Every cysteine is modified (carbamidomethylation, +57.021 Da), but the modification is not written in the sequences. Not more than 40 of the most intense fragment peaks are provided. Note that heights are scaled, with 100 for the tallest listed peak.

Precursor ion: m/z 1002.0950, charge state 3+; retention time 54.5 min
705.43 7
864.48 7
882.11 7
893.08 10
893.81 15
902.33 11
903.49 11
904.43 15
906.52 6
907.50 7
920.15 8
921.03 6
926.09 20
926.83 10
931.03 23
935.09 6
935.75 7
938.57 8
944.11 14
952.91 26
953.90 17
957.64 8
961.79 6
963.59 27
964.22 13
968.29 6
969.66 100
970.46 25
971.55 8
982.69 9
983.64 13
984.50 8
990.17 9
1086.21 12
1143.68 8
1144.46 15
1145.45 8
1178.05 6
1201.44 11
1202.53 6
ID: LDVSHS[Phospho]DTEESVTDHAGPPSSELQGSDK (uncertain); LDVS[Phospho]HSDTEESVTDHAGPPSSELQGSDK (outside chance); LDVSHSDTEES[Phospho]VTDHAGPPSSELQGSDK (outside chance)
Measured neutral mass: 3003.263 Da
Explained peaks for the leading candidate: 705.43 = y14^2, 882.11 = b17-H3PO4^2, 902.33 = b16^2, 906.52 = y18^2, 931.03 = b17^2, 969.66 = parent-H3PO4^3, 1086.21 = y21^2, 1143.68 = y22^2, 1144.46 = y11, 1145.45 = y11 isotope, 1178.05 = y23-H3PO4^2, 1201.44 = y12, 1202.53 = y12 isotope

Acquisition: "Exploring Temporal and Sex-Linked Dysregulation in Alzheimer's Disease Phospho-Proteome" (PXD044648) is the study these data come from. The material is from Mus musculus. Global hippocampal phosphoproteome profiling of the 5XFAD familial Alzheimer's disease mouse model versus wild-type mice across three ages (three, six and nine months) with equal numbers of males and females. These runs belong to the nine-month time point. For digestion, trypsin was used. The peptide ions were fragmented by CID; the mass spectrometer was LTQ Orbitrap Elite. Low-resolution MS/MS; allow 0.5 m/z on fragment masses.